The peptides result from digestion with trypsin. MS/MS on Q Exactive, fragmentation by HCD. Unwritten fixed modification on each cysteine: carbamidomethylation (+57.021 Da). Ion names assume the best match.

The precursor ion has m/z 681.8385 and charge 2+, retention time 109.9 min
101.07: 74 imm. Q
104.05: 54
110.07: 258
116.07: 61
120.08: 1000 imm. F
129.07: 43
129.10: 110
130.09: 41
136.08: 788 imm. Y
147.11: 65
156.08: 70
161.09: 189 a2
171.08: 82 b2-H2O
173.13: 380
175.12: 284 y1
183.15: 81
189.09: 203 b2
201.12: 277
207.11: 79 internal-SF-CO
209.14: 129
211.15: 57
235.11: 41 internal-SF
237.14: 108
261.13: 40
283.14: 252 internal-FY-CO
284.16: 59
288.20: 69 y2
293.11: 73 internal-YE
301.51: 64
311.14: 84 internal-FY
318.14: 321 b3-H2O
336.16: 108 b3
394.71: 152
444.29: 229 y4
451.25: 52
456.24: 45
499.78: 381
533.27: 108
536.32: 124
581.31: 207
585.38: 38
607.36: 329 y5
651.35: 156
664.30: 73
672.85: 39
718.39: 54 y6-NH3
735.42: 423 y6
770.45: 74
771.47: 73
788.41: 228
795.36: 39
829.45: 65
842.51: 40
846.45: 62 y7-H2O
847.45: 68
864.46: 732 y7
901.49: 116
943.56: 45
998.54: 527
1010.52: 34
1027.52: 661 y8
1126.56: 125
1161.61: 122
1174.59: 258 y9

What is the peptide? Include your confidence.
TSFYEQYGVIR
Assignment confidence: near certain

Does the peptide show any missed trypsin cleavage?
Count: 0.

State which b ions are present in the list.
b2 and b3.

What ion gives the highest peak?
At m/z 120.08 the ion is imm. F, which denotes the immonium ion of phenylalanine.